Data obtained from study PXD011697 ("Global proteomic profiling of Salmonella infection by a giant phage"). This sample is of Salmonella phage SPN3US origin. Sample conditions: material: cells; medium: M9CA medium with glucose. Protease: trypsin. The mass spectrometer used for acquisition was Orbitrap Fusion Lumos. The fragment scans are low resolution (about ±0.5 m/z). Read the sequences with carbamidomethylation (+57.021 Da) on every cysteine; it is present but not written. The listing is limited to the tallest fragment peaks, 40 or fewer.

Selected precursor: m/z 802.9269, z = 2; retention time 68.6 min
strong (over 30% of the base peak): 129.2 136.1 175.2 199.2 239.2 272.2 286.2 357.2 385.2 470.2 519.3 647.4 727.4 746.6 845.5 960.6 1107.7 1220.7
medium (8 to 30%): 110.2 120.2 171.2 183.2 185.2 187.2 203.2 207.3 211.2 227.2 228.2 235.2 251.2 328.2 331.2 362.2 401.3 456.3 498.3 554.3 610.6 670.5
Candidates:
1) IGDVIFDVVKPCSR	near certain
PTMs: only the fixed ones
Formula: C71H117N19O21S
Error: +0.0 ppm
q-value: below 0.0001
Order taken from the database: I1-G2, P11-S13
Explained peaks: imm F (120.2), b2 (171.2), y1 (175.2), b3 (286.2), a4 (357.2), b4 (385.2), b5 (498.3), y4 (519.3), y9++ (554.3), y5 (647.4), y13++ or y6 (746.6), y7 (845.5), y8 (960.6), y9 (1107.7), y10 (1220.7)